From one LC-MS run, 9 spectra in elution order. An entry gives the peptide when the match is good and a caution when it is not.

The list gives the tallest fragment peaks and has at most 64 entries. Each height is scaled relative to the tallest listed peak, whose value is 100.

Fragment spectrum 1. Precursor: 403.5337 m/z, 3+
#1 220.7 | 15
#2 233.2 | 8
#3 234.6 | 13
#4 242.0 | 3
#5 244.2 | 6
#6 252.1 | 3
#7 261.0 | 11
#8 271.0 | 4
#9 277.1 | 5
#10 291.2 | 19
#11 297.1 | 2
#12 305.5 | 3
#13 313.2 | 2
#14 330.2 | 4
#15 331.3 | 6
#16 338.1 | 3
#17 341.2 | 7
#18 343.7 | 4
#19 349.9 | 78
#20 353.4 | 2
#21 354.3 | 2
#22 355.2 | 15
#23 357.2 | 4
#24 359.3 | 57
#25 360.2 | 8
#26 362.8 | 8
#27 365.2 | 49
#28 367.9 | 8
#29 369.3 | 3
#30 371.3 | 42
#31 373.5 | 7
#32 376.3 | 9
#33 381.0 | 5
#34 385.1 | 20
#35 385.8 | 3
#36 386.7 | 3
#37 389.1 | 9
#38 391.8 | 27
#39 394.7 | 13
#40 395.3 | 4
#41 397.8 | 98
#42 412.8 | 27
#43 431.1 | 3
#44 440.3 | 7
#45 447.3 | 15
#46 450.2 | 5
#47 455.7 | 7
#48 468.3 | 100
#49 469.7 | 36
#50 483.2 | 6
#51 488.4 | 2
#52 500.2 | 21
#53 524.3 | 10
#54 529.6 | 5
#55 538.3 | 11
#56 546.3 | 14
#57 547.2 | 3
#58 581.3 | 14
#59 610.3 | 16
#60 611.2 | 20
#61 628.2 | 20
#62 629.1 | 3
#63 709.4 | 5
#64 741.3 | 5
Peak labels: y2 +HD (271.0) | y3 +N (385.1) | y4 +D (500.2) | y5 +Q (628.2) | y6 +I (741.3) | y6^2 (371.3) | b1 +[TMT6plex]-T (331.3) | b2 +H (468.3) | b2^2 (234.6) | b3 +I (581.3) | b3^2 (291.2) | b4 +Q (709.4) | b4^2 (355.2) | b5^2 +D (412.8) | b6^2 +N (469.7) | b7^2 +H (538.3) | b7^3 (359.3) | y5-NH3 (611.2) | b2-H2O (450.2) | precursor-H2O^3 (397.8) | y5+i (629.1)
Peptide call: [TMT6plex]-THIQDNHD
Probability correct: 0.99
Formula: C47[13C]4H78N15[15N]O18; Calculated monoisotopic mass: 1207.5785 Da; Observed mass: 1207.579 Da

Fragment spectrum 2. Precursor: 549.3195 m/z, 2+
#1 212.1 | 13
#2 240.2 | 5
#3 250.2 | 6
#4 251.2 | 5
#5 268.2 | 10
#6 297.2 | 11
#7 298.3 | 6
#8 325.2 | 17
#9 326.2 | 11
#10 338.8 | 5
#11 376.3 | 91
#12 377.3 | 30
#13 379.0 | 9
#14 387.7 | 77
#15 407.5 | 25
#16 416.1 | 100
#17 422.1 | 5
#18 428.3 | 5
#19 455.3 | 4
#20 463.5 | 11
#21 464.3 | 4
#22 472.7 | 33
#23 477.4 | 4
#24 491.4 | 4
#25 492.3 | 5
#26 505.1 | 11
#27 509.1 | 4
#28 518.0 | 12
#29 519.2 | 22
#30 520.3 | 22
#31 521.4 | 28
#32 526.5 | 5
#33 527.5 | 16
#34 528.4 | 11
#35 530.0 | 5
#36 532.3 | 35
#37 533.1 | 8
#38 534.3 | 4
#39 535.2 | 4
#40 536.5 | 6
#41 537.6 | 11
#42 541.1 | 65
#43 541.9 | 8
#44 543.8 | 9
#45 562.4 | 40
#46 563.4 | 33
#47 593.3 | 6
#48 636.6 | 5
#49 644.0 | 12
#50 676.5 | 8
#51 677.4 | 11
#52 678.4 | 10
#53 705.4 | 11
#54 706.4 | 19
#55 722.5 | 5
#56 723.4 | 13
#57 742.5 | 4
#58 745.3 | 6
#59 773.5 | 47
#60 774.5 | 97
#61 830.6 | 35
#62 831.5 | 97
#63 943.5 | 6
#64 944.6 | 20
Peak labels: y1 +K[TMT6plex] (376.3) | y2 +W (562.4) | y3 +N (676.5) | y4 +P (773.5) | y4^2 (387.7) | y5 +G (830.6) | y5^2 (416.1) | y6 +L (943.5) | y6^2 (472.7) | b3 +GPL (268.2) | b4 +G (325.2) | b5 +P (422.1) | b6 +N (536.5) | b7 +W (722.5) | b3-H2O (250.2) | b6-NH3 (519.2) | b7-NH3 (705.4) | a3 (240.2) | y1+i (377.3)
Peptide call: GPLGPNWK[TMT6plex]
Probability correct: 0.99
Formula: C49[13C]4H81N12[15N]O12; Calculated monoisotopic mass: 1096.6232 Da; Observed mass: 1096.624 Da

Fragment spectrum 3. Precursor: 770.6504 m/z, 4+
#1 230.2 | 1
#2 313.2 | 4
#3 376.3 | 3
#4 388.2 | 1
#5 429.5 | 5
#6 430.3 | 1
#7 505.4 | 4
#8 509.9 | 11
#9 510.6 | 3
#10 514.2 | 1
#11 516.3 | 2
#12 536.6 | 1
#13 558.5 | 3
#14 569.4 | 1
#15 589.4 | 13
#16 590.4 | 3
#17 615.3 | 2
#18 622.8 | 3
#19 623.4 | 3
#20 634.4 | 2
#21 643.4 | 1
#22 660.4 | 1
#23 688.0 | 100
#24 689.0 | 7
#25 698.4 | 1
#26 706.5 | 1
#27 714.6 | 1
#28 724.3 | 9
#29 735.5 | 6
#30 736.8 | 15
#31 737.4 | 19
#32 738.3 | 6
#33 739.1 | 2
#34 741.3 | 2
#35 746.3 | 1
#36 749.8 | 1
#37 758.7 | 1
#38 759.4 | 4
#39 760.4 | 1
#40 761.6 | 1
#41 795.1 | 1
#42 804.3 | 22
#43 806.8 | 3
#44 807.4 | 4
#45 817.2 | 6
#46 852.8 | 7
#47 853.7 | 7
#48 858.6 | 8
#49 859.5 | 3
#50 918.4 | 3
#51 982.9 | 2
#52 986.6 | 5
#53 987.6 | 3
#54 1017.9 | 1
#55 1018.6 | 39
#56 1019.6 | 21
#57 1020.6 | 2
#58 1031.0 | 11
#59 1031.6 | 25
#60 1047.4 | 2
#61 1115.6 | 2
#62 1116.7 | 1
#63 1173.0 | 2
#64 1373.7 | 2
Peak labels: y1 +K[TMT6plex] (376.3) | y2 +E (505.4) | y3 +E (634.4) | y4 +T (735.5) | y7 +PSV (1018.6) | y7^2 (509.9) | y9^2 +AK[TMT6plex] (724.3) | y10^2 +C[Carbamidomethyl] (804.3) | y11^2 +V (853.7) | y13^2 +EE (982.9) | y14^2 +E (1047.4) | b4 (660.4) | b5 +V (759.4) | b6 +V (858.6) | b7 +Q (986.6) | b8 +E (1115.6) | b10 +EE (1373.7) | b11^2 +V (736.8) | b12^2 +C[Carbamidomethyl] (817.2) | b14^2 +AK[TMT6plex] (1031.0) | b5+i (760.4) | b6+i (859.5) | b7+i (987.6) | y7+i (1019.6) | b8+i (1116.7)
Peptide call: [TMT6plex]-EDGEVVQEEEVC[Carbamidomethyl]AK[TMT6plex]PSVTEEK[TMT6plex] via the M+1 peak
Probability correct: 0.99
Formula: C122[13C]12H219N28[15N]3O48S; Calculated monoisotopic mass: 3077.5683 Da; Observed mass: 3078.572 Da (M+1 peak)

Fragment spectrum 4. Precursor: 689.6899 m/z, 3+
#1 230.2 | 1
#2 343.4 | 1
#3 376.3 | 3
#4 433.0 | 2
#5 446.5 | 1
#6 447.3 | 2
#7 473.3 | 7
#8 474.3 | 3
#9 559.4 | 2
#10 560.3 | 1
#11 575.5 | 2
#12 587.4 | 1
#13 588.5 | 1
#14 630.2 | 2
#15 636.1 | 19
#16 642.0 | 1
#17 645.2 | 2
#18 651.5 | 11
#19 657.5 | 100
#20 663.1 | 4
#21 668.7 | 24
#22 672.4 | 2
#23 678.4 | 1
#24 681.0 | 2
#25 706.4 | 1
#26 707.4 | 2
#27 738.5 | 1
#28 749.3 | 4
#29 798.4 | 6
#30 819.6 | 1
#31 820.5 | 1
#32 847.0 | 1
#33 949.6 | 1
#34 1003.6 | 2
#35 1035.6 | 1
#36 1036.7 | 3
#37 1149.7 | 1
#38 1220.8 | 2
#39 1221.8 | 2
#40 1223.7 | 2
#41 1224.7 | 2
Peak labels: y1 +K[TMT6plex] (376.3) | y2 +P (473.3) | y10-H3PO4^3 (447.3) | b12-H3PO4^2 (749.3) | precursor-H3PO4^3 (657.5) | y2+i (474.3)
Peptide call: [TMT6plex]-LC[Carbamidomethyl]AGIM[Oxidation]ITAS[Phospho]HNPK[TMT6plex]
Probability correct: 0.60
Next best: [TMT6plex]-LC[Carbamidomethyl]AGIM[Oxidation]IT[Phospho]ASHNPK[TMT6plex] (0.05); another sequence or form (0.35)
Observed mass: 2066.048 Da

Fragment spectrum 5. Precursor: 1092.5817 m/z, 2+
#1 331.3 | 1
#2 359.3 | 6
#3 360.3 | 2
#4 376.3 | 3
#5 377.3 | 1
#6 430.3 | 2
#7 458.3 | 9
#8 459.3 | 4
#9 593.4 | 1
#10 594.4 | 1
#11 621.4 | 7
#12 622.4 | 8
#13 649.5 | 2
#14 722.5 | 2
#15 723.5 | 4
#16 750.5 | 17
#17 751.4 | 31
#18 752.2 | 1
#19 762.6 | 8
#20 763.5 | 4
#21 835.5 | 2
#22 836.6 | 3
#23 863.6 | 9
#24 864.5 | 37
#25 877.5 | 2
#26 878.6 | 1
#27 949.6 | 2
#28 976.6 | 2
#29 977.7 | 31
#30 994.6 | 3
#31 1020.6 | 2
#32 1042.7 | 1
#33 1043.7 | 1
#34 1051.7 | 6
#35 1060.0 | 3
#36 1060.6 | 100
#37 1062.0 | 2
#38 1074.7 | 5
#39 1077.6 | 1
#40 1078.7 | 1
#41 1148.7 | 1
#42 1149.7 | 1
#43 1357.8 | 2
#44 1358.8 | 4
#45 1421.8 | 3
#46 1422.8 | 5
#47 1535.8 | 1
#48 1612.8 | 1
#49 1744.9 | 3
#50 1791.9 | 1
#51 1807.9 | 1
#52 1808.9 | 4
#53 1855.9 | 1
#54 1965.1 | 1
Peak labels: y1 +K[TMT6plex] (376.3) | y4 +GTD (649.5) | y5 +L (762.6) | y6 +D (877.5) | b11 (1422.8) | b12 +L (1535.8) | b15 +GTD (1808.9) | y1-NH3 (359.3) | y8-NH3 (1060.6) | y1-NH3+i (360.3) | y6+i (878.6)
Peptide call: [TMT6plex]-VGWSTM[Oxidation]Q[Deamidated]ASLDLGTDK[TMT6plex]
Probability correct: 0.30
Next best: [TMT6plex]-VGWSTM[Oxidation]QASLDLGTDK[TMT6plex] via the M+1 peak (0.15); another sequence or form (0.55)
Observed mass: 2183.149 Da

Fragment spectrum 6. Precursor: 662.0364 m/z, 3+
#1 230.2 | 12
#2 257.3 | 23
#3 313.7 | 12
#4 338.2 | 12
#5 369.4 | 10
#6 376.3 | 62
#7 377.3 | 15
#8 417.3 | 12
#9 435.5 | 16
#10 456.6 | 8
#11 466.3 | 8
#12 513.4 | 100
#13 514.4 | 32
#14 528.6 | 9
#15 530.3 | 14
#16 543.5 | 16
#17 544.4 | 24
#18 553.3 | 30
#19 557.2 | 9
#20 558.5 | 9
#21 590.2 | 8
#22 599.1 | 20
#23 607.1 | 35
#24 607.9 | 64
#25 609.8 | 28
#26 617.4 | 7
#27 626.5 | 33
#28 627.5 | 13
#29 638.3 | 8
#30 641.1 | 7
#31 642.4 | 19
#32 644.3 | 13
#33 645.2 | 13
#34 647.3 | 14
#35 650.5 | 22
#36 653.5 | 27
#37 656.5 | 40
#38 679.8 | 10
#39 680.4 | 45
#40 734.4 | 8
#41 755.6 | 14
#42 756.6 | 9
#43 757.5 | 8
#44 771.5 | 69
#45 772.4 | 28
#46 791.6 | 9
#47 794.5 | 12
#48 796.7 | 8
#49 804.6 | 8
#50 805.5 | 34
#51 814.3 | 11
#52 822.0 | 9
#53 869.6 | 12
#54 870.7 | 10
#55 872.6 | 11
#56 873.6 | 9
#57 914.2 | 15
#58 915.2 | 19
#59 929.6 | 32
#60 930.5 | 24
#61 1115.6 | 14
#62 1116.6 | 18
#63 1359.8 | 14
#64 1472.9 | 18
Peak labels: y1 +K[TMT6plex] (376.3) | y2 +H (513.4) | y2^2 (257.3) | y3 +L (626.5) | y4 +E (755.6) | y5 +N (869.6) | y5^2 (435.5) | y6^2 +W (528.6) | y7^2 +G (557.2) | y8^2 +T (607.1) | b3 +[TMT6plex]-LQ[Deamidated]A (543.5) | b5 +LD (771.5) | b6 +T (872.6) | b7 +G (929.6) | b8 +W (1115.6) | b8^2 (558.5) | b10^2 +NE (679.8) | b7-H2O^2 (456.6) | y1+i (377.3) | y2+i (514.4) | y3+i (627.5) | y4+i (756.6) | b5+i (772.4) | b7+i (930.5)
Peptide call: [TMT6plex]-LQ[Deamidated]ALDTGWNELHK[TMT6plex]
Probability correct: 0.95
Formula: C84[13C]8H144N20[15N]2O26; Calculated monoisotopic mass: 1983.0831 Da; Observed mass: 1983.087 Da

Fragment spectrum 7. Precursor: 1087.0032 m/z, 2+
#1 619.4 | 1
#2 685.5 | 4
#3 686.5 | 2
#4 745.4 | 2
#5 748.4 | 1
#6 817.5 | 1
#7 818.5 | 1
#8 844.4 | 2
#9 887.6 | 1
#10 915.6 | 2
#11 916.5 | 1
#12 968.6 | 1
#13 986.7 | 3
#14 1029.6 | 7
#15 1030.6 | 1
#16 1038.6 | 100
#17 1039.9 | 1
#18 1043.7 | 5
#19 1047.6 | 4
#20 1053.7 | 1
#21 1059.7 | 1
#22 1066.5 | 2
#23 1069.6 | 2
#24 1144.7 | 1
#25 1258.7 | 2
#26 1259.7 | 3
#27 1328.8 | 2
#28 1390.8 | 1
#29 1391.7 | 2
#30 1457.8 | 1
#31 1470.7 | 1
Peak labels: y5 (619.4) | y6 +E (748.4) | b5 (685.5) | b10 (1258.7) | y7-H3PO4 (817.5) | y12-H3PO4 (1390.8) | b5+i (686.5)
Peptide call: [TMT6plex]-GIGLDESELDS[Phospho]EAELMR
Probability correct: 0.85
Next best: another sequence or form (0.15)
Formula: C84[13C]4H147N21[15N]O37PS; Calculated monoisotopic mass: 2171.9860 Da; Observed mass: 2171.992 Da

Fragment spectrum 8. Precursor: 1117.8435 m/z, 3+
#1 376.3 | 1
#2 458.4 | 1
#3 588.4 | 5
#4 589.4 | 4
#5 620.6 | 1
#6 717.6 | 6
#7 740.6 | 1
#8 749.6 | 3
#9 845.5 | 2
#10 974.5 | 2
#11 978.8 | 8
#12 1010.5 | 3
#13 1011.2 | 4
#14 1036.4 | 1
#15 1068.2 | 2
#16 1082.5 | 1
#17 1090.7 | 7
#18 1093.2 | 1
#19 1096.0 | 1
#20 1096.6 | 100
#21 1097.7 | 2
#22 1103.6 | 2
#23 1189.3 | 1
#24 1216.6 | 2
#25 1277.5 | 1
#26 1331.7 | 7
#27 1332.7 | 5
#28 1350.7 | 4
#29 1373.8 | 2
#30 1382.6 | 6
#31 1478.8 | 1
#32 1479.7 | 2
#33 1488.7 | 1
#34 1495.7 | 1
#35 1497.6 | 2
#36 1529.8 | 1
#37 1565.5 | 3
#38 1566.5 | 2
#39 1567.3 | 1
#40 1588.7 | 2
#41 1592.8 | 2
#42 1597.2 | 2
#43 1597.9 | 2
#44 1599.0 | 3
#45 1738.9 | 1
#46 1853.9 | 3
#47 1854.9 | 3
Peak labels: y10^2 (749.6) | y14^2 (1010.5) | y15^2 +D (1068.2) | y20^2 (1382.6) | b3 +[TMT6plex]-DQD (588.4) | b4 +E (717.6) | b9 (1331.7) | b12 +FLF (1738.9) | b13 +D (1853.9) | y7-H2O (1090.7) | y9-H2O (1350.7) | b9+i (1332.7)
Peptide call: [TMT6plex]-DQDEQEELDFLFDEEMEQM[Oxidation]DGRK[TMT6plex] via the M+1 peak
Probability correct: 0.50
Next best: [TMT6plex]-DQDEQEELDFLFDEEM[Oxidation]EQMDGRK[TMT6plex] via the M+1 peak (0.45)
Observed mass: 3350.509 Da (M+1 peak)

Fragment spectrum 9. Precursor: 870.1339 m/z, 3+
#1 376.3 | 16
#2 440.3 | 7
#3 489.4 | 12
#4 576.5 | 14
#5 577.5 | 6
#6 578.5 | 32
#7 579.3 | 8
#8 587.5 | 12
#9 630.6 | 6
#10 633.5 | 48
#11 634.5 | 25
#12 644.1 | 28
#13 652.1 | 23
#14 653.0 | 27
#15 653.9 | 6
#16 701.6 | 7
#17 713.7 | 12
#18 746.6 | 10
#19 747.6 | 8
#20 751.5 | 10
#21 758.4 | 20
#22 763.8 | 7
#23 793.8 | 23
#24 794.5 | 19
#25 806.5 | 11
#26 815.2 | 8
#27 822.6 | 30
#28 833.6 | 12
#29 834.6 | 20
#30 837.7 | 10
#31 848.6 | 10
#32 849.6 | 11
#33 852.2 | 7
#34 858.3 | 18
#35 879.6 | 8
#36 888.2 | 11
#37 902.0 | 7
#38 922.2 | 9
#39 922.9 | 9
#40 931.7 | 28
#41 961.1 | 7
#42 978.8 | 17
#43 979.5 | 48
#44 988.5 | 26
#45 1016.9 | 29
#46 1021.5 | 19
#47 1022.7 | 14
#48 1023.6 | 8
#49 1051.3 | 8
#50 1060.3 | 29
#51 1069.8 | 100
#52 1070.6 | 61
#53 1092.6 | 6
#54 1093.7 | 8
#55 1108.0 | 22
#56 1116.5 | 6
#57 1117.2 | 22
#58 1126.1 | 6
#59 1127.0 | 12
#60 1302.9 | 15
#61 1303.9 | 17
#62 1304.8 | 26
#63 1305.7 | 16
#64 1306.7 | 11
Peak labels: y1 +K[TMT6plex] (376.3) | y2 +L (489.4) | y3 +S (576.5) | y4 +G (633.5) | y5 +L (746.6) | y6 +S (833.6) | y8 +GM (1021.5) | y9 +A (1092.6) | y11 +PL (1302.9) | y11^2 (652.1) | b12^2 (758.4) | b13^2 +A (793.8) | b14^2 +G (822.6) | b15^2 +M (888.2) | b16^2 +S (931.7) | b17^2 +L (988.5) | b18^2 +G (1016.9) | b19^2 +S (1060.3) | b20^2 +L (1116.5) | b17-H2O^2 or b17-NH3^2 (979.5) | y3+i (577.5) | y4+i (634.5) | y8+i (1022.7)
Peptide call: [TMT6plex]-GTHSQ[Deamidated]GQFTMPLAGMSLGSLK[TMT6plex] via the M+1 peak
Probability correct: 0.45
Next best: [TMT6plex]-GTHSQGQ[Deamidated]FTMPLAGMSLGSLK[TMT6plex] via the M+1 peak (0.45)
Observed mass: 2607.380 Da (M+1 peak)

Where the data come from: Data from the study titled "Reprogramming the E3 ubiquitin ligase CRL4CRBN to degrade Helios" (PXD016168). The analysed material came from Homo sapiens. Sample details: run type: fraction series; strain: Jurkat; material: cells; health: T-cell acute lymphoblastic leukemia cell line; time: 4 hours; tmt channels: vehicle (DMSO) x3, ALV1 1 µM, ALV2 1 µM; fraction: 11. Proteins were subjected to digestion with trypsin. Instrument used: Orbitrap Fusion Lumos. Fragmentation used: CID. The fragment scans are low resolution (about ±0.5 m/z).